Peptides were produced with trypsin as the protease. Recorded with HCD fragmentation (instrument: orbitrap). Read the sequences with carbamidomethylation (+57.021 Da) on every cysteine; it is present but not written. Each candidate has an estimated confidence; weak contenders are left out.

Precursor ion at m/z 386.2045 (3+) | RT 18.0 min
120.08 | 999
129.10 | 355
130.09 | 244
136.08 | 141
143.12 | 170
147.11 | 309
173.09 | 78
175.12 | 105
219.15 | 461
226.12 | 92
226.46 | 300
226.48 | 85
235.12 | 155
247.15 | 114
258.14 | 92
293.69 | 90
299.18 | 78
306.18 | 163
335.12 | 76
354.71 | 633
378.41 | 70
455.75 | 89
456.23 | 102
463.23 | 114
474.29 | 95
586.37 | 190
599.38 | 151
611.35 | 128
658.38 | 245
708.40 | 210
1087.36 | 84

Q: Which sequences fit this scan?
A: FVSDPHEVVK - 0.99

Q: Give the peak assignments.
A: F immonium (120.08), y1-H2O (129.10), y1-NH3 (130.09), y1 (147.11), a2 (219.15), internal PH (235.12), b2 (247.15), y5(2+) (306.18), y6(2+) (354.71), internal PHEV (463.23), y4 (474.29), y5 (611.35), y6 (708.40)